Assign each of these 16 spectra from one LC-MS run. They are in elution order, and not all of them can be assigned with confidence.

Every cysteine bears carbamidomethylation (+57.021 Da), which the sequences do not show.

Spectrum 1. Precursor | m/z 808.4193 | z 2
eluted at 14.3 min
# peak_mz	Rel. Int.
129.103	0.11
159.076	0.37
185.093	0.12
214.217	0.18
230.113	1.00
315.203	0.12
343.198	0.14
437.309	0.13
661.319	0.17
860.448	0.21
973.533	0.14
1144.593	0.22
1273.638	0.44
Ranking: {"SAAIEGNIAKADEAQK": "strong"}
Precursor error: +1.7 ppm; Share of listed intensity explained: 87%
Annotated peaks: y6 (661.319) | y8 (860.448) | y9 (973.533) | y11 (1144.593) | y12 (1273.638) | b2 (159.076) | b3 (230.113) | b4 (343.198) | y1-H2O (129.103) | a4 (315.203)

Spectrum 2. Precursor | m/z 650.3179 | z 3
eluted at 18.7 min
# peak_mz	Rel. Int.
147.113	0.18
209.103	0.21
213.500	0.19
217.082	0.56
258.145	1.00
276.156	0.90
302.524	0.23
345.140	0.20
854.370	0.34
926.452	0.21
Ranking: {"TDAGVHASGQVAHVDLDEK": "strong"}
Precursor error: +1.7 ppm; Share of listed intensity explained: 81%
Annotated peaks: y1 (147.113) | y2 (276.156) | y8 (926.452) | b2 (217.082) | b4 (345.140) | y2-H2O (258.145) | int HA (209.103)

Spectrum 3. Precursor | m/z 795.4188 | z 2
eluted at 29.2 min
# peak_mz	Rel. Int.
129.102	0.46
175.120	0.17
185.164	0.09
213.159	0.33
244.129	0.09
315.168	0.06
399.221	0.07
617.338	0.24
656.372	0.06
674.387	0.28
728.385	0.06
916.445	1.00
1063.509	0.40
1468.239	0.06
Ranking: {"VLADKFPSDTNVQR": "strong"}
Precursor error: +1.3 ppm; Share of listed intensity explained: 83%
Annotated peaks: y1 (175.120) | y5 (617.338) | y8 (916.445) | y9 (1063.509) | b2 (213.159) | b4 (399.221) | b6 (674.387) | b6-H2O (656.372) | a2 (185.164) | int DK (244.129) | int ADK (315.168)

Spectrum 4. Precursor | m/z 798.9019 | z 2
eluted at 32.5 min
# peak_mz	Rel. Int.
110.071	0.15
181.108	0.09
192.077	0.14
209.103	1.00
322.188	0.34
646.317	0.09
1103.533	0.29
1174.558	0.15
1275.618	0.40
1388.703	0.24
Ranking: {"AHLTATGALDAAAEER": "strong"}
Precursor error: -0.7 ppm; Share of listed intensity explained: 90%
Annotated peaks: y6 (646.317) | y11 (1103.533) | y13 (1275.618) | y14 (1388.703) | b2 (209.103) | b3 (322.188) | a2 (181.108) | immonium H (110.071)

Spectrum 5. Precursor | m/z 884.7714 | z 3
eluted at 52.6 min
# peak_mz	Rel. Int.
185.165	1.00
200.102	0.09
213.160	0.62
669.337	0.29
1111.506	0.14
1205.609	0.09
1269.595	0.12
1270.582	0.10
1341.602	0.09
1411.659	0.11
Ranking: {"LVAQNELEESKAAGTGGDNVFTM[Oxidation]VR": "weak"}
Annotated peaks: y5 (669.337) | y10 (1111.506) | y12 (1269.595) | y14 (1411.659) | b2 (213.160) | a2 (185.165) | int AQ (200.102)

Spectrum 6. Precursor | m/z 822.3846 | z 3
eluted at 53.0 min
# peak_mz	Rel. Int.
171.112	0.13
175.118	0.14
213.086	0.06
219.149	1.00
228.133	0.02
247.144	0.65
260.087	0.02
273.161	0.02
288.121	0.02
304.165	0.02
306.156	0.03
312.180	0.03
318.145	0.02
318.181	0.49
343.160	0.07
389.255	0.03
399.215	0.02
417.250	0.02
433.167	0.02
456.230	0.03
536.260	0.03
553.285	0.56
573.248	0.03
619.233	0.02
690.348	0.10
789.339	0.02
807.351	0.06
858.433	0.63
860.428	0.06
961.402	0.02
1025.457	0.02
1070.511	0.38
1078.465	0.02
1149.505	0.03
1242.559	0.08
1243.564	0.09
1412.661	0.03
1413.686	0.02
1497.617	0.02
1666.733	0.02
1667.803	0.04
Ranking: {"FVAVGDSFTEGIGDPDPAHPGSHR": "very strong"}
Precursor error: -3.6 ppm; Share of listed intensity explained: 91%
Annotated peaks: y1 (175.118) | y2 (312.180) | y3 (399.215) | y4 (456.230) | y5 (553.285) | y6 (690.348) | y8 (858.433) | y10 (1070.511) | y12 (1242.559) | y14 (1412.661) | b2 (247.144) | b3 (318.181) | b4 (417.250) | y5-NH3 (536.260) | a2 (219.149) | a4 (389.255) | int VA (171.112) | int DP (213.086) | int AVG (228.133) | int GDS (260.087) | int TEG (288.121) | int PAH (306.156) | int AVGD (343.160) | y12 M+1 (1243.564)

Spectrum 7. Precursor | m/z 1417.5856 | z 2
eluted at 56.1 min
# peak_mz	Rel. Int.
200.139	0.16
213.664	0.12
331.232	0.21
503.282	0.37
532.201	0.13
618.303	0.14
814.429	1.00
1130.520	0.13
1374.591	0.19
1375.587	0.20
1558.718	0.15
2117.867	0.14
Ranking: {"SSGGQDDADAEDQAIDESNDPVDGDAKL": "strong"}
Precursor error: -2.8 ppm; Share of listed intensity explained: 91%
Annotated peaks: y3 (331.232) | y5 (503.282) | y6 (618.303) | y8 (814.429) | y11 (1130.520) | y13 (1374.591) | y15 (1558.718) | b6 (532.201) | int AK (200.139) | y13 M+1 (1375.587)

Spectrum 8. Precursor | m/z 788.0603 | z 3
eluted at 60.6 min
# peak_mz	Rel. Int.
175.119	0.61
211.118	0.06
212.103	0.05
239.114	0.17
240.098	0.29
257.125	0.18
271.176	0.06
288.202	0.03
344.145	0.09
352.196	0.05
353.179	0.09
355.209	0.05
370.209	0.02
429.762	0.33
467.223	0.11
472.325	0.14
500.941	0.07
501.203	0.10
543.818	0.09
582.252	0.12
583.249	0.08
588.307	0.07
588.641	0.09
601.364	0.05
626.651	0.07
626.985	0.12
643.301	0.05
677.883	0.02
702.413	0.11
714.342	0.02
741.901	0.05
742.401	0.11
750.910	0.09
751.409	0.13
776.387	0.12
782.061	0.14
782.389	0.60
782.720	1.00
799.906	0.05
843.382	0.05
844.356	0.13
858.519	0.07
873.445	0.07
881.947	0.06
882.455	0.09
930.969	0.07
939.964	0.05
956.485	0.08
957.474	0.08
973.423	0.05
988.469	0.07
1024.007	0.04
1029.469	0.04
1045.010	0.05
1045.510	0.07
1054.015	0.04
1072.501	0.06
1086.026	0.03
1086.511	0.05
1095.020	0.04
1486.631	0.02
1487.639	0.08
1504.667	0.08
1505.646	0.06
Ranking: {"QQLDDFDEREIDRTEAIIR": "very strong"}
Precursor error: +1.3 ppm; Share of listed intensity explained: 75%
Annotated peaks: y1 (175.119) | y2 (288.202) | y4 (472.325) | y5 (601.364) | y6 (702.413) | y7 (858.519) | y7++ (429.762) | y9++ (543.818) | y12++ (750.910) | b2 (257.125) | b3 (370.209) | b12 (1504.667) | y2-NH3 (271.176) | y11-NH3++ (677.883) | y12-H2O++ (741.901) | y12-NH3++ (742.401) | y13-NH3++ (799.906) | y14-NH3++ (873.445) | y16-NH3++ (988.469) | y17-NH3++ (1045.010) | b2-H2O (239.114) | b2-NH3 (240.098) | b3-H2O (352.196) | b3-NH3 (353.179) | b4-H2O (467.223) | b5-H2O (582.252) | b7-H2O (844.356) | b12-NH3 (1487.639) | b17-NH3++ (1029.469) | b18-NH3++ (1086.026) | parent-H2O+++ (782.061) | parent-NH3+++ (782.389) | int LDD (344.145) | y12++ M+1 (751.409) | parent-NH3+++ M+1 (782.720) | y17-NH3++ M+1 (1045.510)

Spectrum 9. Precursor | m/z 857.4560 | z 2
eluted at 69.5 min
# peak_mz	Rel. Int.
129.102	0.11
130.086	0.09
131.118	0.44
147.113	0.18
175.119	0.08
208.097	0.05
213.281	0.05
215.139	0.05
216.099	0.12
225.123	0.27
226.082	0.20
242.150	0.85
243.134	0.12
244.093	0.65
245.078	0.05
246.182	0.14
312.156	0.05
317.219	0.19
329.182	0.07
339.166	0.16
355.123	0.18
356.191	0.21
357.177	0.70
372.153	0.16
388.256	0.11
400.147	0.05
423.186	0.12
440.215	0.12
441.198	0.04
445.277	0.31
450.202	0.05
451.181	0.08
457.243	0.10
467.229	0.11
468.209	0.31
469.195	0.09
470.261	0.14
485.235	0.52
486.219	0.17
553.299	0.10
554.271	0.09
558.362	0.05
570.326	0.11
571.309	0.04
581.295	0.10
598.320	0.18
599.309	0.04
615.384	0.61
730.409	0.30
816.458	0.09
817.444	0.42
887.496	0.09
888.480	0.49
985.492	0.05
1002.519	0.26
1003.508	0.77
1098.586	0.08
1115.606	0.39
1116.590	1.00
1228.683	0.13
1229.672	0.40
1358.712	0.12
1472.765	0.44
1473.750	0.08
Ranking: {"ADLGLEIGQEVDSVIR": "strong", "ADGLLEIGQEVDSVIR": "very weak"}
Precursor error: +1.7 ppm; Share of listed intensity explained: 18%
Annotated peaks, taking the likeliest candidate: y1 (175.119) | y7 (817.444) | y9 (1002.519) | y10 (1115.606) | b4 (357.177) | b5 (470.261) | b6 (599.309) | y9-NH3 (985.492) | y10-NH3 (1098.586) | b4-H2O (339.166) | b6-H2O (581.295) | a4 (329.182) | a6 (571.309)

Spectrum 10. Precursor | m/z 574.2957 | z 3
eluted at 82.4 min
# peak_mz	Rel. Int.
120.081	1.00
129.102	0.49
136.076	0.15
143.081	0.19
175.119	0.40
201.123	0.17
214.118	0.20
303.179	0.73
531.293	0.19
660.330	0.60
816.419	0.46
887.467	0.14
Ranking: {"AAAMATLGFAGVEIDGAR": "strong"}
Precursor error: +2.2 ppm; Share of listed intensity explained: 80%
Annotated peaks: y1 (175.119) | y3 (303.179) | y5 (531.293) | y6 (660.330) | y8 (816.419) | b2 (143.081) | b3 (214.118) | immonium F (120.081)

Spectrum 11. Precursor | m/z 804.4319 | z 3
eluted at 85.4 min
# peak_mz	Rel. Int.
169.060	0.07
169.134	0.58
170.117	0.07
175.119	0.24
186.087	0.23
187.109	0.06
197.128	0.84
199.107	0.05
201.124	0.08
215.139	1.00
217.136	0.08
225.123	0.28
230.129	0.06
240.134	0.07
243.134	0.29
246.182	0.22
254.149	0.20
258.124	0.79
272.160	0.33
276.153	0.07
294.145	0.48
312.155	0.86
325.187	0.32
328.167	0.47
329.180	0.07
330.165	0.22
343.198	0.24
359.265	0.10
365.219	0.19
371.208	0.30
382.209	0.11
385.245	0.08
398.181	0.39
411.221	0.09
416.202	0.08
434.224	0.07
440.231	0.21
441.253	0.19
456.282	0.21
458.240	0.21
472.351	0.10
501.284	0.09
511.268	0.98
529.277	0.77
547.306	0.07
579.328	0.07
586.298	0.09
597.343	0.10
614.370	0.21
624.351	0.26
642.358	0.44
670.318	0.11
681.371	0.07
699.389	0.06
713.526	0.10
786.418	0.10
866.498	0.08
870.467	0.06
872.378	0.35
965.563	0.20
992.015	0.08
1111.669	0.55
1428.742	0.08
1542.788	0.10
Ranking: {"EISVPVMLNDSDPEGDKIILVK": "strong"}
Precursor error: +3.0 ppm; Share of listed intensity explained: 32%
Annotated peaks: y2 (246.182) | y3 (359.265) | y4 (472.351) | y6 (713.526) | y10 (1111.669) | y13 (1428.742) | y14 (1542.788) | y18++ (992.015) | b2 (243.134) | b3 (330.165) | b2-H2O (225.123) | b3-H2O (312.155) | b4-H2O (411.221) | a2 (215.139) | int PVM (328.167) | int PVML (441.253) | int VMLN (458.240) | int PVMLND (670.318)

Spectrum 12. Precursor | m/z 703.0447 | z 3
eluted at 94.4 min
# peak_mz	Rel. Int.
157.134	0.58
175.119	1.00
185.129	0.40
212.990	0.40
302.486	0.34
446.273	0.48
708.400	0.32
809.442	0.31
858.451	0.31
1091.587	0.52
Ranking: {"AIIDLGSGAFAPGQTYVALSR": "strong"}
Precursor error: +0.6 ppm; Share of listed intensity explained: 71%
Annotated peaks: y1 (175.119) | y4 (446.273) | y6 (708.400) | y10 (1091.587) | b2 (185.129) | a2 (157.134)

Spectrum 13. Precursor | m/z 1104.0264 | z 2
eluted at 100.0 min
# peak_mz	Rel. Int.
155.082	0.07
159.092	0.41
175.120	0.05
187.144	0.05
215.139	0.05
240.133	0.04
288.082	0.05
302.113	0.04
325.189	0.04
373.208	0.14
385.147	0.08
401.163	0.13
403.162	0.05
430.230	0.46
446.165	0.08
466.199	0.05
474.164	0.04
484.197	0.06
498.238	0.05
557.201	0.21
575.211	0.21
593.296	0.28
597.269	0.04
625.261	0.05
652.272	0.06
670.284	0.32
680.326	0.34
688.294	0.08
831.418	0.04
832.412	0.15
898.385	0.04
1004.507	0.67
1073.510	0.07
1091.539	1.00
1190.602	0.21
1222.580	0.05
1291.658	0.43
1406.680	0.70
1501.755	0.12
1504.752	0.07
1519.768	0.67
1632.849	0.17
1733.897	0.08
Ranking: {"GDDWTILDTVSPNLSYGPEK": "very strong"}
Precursor error: -2.1 ppm; Share of listed intensity explained: 87%
Annotated peaks: y3 (373.208) | y4 (430.230) | y5 (593.296) | y6 (680.326) | y9 (1004.507) | y10 (1091.539) | y11 (1190.602) | y12 (1291.658) | y13 (1406.680) | y14 (1519.768) | y15 (1632.849) | y16 (1733.897) | b3 (288.082) | b4 (474.164) | b5 (575.211) | b6 (688.294) | y14-H2O (1501.755) | b5-H2O (557.201) | b6-H2O (670.284) | a4 (446.165) | int GP (155.082) | int TI-CO (187.144) | int TI (215.139) | int DW (302.113) | int PNL (325.189) | int DWT (403.162) | immonium W (159.092)

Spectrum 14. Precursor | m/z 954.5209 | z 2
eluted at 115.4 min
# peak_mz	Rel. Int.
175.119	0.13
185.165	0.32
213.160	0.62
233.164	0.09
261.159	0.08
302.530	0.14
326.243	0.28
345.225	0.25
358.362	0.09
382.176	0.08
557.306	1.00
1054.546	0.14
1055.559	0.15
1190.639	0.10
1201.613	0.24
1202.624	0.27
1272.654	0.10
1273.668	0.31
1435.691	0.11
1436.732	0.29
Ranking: {"IVLFYAFTPLADPDAVR": "very strong"}
Precursor error: +4.2 ppm; Share of listed intensity explained: 79%
Annotated peaks: y1 (175.119) | y3 (345.225) | y5 (557.306) | y10 (1054.546) | y11 (1201.613) | y12 (1272.654) | b2 (213.160) | b3 (326.243) | a2 (185.165) | int LF-CO (233.164) | int LF (261.159) | int FYA (382.176) | y10 M+1 (1055.559) | y11 M+1 (1202.624)

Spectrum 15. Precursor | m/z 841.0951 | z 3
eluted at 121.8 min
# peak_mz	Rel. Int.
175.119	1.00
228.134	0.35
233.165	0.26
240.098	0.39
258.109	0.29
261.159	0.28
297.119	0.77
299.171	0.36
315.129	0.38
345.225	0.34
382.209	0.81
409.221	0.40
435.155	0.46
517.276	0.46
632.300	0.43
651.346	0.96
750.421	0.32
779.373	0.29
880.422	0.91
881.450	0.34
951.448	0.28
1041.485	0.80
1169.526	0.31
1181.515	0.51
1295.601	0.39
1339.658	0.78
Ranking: {"EQGIPTLGICLGLQCMVIEYAR": "weak", "EQGIPTLGLCLGLQCMVIEYAR": "weak"}
Annotated peaks, taking the likeliest candidate: y1 (175.119) | y3 (409.221) | y5 (651.346) | y6 (750.421) | y7 (881.450) | y8 (1041.485) | y9 (1169.526) | y11 (1339.658) | b2 (258.109) | b3 (315.129) | b2-H2O (240.098) | b3-H2O (297.119) | int QGI (299.171)

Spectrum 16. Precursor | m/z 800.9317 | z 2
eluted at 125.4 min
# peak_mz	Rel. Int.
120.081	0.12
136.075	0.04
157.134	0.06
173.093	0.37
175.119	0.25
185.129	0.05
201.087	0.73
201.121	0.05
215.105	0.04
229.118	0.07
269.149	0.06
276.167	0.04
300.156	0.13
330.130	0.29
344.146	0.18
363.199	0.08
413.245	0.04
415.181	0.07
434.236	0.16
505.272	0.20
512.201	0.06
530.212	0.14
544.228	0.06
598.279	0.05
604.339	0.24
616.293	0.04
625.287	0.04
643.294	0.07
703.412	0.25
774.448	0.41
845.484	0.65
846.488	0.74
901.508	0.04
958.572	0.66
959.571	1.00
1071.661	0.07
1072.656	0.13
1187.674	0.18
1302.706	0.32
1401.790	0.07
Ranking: {"AEVDDIIAAVVAASTR": "very strong"}
Precursor error: +1.3 ppm; Share of listed intensity explained: 64%
Annotated peaks: y1 (175.119) | y2 (276.167) | y3 (363.199) | y4 (434.236) | y5 (505.272) | y6 (604.339) | y7 (703.412) | y8 (774.448) | y9 (845.484) | y10 (958.572) | y11 (1071.661) | b2 (201.087) | b3 (300.156) | b4 (415.181) | b5 (530.212) | b6 (643.294) | b5-H2O (512.201) | b6-H2O (625.287) | a2 (173.093) | int IA-CO (157.134) | int IA (185.129) | int VD (215.105) | int EV (229.118) | int VDD (330.130) | int EVD (344.146)

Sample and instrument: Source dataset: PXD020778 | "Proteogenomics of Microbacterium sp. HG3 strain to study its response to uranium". organism=Microbacterium sp. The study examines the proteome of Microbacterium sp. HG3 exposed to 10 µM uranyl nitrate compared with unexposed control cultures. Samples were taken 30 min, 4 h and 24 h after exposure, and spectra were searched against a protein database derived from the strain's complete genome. Conditions of this sample: strain: HG3. Enzyme: trypsin. MS/MS acquired on Q Exactive HF.